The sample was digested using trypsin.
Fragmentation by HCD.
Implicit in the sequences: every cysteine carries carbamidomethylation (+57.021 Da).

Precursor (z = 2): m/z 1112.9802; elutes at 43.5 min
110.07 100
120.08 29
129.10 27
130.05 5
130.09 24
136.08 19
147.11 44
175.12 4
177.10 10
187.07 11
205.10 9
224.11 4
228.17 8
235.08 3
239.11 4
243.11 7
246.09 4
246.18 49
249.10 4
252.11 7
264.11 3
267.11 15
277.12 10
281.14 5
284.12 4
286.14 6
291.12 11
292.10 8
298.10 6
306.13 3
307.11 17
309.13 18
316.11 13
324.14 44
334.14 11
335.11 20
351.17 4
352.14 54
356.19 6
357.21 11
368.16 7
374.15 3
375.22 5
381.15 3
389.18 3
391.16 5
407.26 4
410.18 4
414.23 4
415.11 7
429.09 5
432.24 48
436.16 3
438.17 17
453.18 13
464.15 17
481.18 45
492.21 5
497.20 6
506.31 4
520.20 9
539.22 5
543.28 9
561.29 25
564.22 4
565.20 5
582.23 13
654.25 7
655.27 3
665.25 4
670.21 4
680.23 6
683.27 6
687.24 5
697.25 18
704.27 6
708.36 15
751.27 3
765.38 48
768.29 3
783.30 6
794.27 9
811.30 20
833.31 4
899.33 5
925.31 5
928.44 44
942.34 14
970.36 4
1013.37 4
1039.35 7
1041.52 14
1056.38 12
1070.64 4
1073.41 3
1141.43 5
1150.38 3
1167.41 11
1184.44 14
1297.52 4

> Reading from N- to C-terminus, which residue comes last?
Lysine, i.e. K.

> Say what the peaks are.
147.11: y1 +K | 246.18: y2 +V | 375.22: y3 +E | 432.24: y4 +G | 561.29: y5 +E | 708.36: y6 +F | 765.38: y7 +G | 928.44: y8 +Y | 1041.52: y9 +I | 352.14: b3 +[+43.0058]-GNH | 481.18: b4 +E | 582.23: b5 +T | 697.25: b6 +D | 811.30: b7 +N | 942.34: b8 +M | 1056.38: b9 +N | 1184.44: b10 +Q | 1297.52: b11 +I | 129.10: y1-H2O | 130.09: y1-NH3 | 228.17: y2-H2O | 357.21: y3-H2O | 414.23: y4-H2O | 543.28: y5-H2O | 335.11: b3-NH3 | 464.15: b4-NH3 | 564.22: b5-H2O | 565.20: b5-NH3 | 680.23: b6-NH3 | 794.27: b7-NH3 | 925.31: b8-NH3 | 1039.35: b9-NH3 | 1167.41: b10-NH3 | 324.14: a3 | 453.18: a4 | 783.30: a7 | 177.10: int GF-CO | 187.07: int EG | 205.10: int GF | 224.11: int NH-CO | 239.11: int HE-CO | 243.11: int NQ | 246.09: int NM | 249.10: int HE-H2O | 252.11: int NH | 267.11: int HE | 277.12: int FE | 286.14: int GEV | 298.10: int EGE-H2O | 316.11: int EGE | 334.14: int GFE | 356.19: int NQI | 368.16: int HET | 374.15: int MNQ | 381.15: int NHE | 391.16: int GFEG | 497.20: int YGFE | 110.07: immonium H | 120.08: immonium F | 136.08: immonium Y

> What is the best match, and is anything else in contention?
[+43.0058]-GNHETDNMNQIYGFEGEVK (confident, 99%)

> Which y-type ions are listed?
y1, y2, y3, y4, y5, y6, y7, y8 and y9.

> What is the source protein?
Serine/threonine-protein phosphatase 5 (PPP5C, P53041), residues 302 to 320.

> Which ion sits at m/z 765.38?
The ion y7 gives the peak at m/z 765.38; it corresponds to the last 7 residues (GFEGEVK), charge 1+.